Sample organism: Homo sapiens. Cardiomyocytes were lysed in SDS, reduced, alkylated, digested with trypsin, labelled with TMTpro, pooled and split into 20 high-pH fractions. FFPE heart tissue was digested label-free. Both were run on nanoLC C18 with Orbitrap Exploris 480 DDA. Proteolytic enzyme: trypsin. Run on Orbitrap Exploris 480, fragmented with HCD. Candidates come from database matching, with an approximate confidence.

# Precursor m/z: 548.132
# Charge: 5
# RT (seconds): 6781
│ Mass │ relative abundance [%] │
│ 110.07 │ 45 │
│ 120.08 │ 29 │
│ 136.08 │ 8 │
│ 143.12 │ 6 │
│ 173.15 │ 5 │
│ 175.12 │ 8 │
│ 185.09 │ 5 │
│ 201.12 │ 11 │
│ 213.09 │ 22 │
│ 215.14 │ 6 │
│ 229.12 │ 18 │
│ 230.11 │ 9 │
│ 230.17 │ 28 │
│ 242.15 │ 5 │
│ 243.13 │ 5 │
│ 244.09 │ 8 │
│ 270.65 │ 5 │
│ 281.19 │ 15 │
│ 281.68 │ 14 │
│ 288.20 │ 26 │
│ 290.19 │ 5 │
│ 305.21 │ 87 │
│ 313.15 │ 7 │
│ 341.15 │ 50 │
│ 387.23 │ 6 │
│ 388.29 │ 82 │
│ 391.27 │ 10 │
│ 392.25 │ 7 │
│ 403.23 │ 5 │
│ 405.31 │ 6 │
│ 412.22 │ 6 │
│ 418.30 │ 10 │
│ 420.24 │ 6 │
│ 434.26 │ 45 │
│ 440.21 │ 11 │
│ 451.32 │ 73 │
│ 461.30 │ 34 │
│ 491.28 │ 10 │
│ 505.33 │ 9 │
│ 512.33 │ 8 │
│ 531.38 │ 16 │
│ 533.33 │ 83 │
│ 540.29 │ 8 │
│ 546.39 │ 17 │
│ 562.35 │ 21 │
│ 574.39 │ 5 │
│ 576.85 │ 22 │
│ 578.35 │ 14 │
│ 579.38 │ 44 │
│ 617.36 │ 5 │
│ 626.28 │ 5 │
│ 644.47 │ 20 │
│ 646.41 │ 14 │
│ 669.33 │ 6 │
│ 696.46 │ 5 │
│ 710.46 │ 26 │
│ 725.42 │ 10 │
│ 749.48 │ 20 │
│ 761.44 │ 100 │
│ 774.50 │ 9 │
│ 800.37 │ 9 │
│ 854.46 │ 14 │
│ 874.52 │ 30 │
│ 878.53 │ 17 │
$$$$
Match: (tmtpro)-EVIDLLK(tmtpro)PDQVEGIQK(tmtpro), 99%
Calculated mass: 2735.6255 Da | Explained intensity: 52% | Backbone bonds with an ion: 10 of 15 | Protein's organism: Homo sapiens | Observed mass: 2735.624 Da
Ions assigned: 281.68 [y2-NH3^2], 290.19 [y2^2], 305.21 [whole tag], 341.15 [int(PDQ)], 434.26 [b1], 440.21 [int(PDQV)], 451.32 [y1], 505.33 [a2], 533.33 [b2], 562.35 [y2-NH3], 579.38 [y2], 626.28 [int(PDQVEG)], 646.41 [b3], 710.46 [b7^2], 749.48 [y4], 761.44 [b4], 774.50 [int(DLLK(tmtpro))], 874.52 [b5], 878.53 [y5]
Likely also present: (tmtpro)-LLLHLEELQMEHDIR, 4+, precursor 549.06. Ions: 175.12 [y1], 288.20 [y2], 403.23 [y3], 531.38 [b2], 540.29 [y4], 644.47 [b3], 669.33 [y5], 800.37 [y6]